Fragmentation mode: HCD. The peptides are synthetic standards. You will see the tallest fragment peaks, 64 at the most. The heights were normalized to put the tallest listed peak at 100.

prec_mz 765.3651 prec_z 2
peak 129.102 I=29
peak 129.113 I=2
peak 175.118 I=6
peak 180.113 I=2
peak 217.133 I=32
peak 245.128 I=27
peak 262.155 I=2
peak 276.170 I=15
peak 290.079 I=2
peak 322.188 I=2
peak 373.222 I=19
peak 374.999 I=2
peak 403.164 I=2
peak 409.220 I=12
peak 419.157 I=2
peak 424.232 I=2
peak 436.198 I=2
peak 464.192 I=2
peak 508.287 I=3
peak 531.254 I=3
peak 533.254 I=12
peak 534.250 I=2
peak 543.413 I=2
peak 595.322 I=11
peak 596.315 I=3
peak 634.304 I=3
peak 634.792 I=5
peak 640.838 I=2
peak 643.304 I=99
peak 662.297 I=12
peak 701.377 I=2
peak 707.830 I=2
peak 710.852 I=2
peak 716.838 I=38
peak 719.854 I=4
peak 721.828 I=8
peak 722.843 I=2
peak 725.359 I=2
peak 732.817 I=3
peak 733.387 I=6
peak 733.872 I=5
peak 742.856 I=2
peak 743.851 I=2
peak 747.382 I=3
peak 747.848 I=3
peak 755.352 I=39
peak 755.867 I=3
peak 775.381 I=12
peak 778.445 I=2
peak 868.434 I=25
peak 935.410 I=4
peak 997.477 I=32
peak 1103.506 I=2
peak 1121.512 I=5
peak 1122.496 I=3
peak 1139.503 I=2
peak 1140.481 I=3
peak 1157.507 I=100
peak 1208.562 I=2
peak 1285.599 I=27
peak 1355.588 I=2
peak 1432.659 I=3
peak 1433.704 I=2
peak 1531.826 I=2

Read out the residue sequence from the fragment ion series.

The precursor at m/z 765.3651, charge 2+, has a neutral mass of 1528.716 Da.

Take water plus a proton (19.018) as the start and read the y series from the C-terminus:
y1 175.118: +156.100 = R
y2 322.188: +147.070 = F
y3 409.220: +87.032 = S
y4 508.287: +99.067 = V
y5 595.322: +87.035 = S
y6 755.352: +160.030 = C(+57.02)
y7 868.434: +113.082 = L/I
y8 997.477: +129.043 = E
y9 1157.507: +160.030 = C(+57.02)
y10 1285.599: +128.092 = K
y11 1432.659: +147.060 = F
From the end of the y ladder to the whole peptide (MH+): 97.06 = P

b ladder from the N-terminus, baseline proton = 1.007:
b2 245.128: +244.121 = a mass that would fit F + P, or L/I + M
b3 373.222: +128.094 = K
b4 533.254: +160.032 = C(+57.02)
b5 662.297: +129.043 = E
b6 775.381: +113.084 = L/I
b7 935.410: +160.029 = C(+57.02)
b9 1121.512: +186.102 = a mass that would fit S + V
From the final b ion to the whole peptide (MH+ minus water): 390.20 = a stretch of undetermined residues

Peptide: PFKC(cam)EIC(cam)SVSFR | calculated mass: 1528.717 Da. Note that the steps do not separate L from I.

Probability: 0.99
Annotation: 175.118 y(1), 322.188 y(2), 409.220 y(3), 508.287 y(4), 595.322 y(5), 755.352 y(6), 868.434 y(7), 997.477 y(8), 1157.507 y(9), 1285.599 y(10), 643.304 y(10)++, 1432.659 y(11), 716.838 y(11)++, 245.128 b(2), 373.222 b(3), 533.254 b(4), 662.297 b(5), 775.381 b(6), 935.410 b(7), 1121.512 b(9), 1139.503 y(9)-H2O, 1140.481 y(9)-NH3, 634.304 y(10)-H2O++, 634.792 y(10)-NH3++, 707.830 y(11)-H2O++, 1103.506 b(9)-H2O, 217.133 a(2), 747.382 a(6), 276.170 internal FK, 290.079 internal C(cam)E, 403.164 internal C(cam)EI, 436.198 internal FKC(cam), 129.113 imm(R)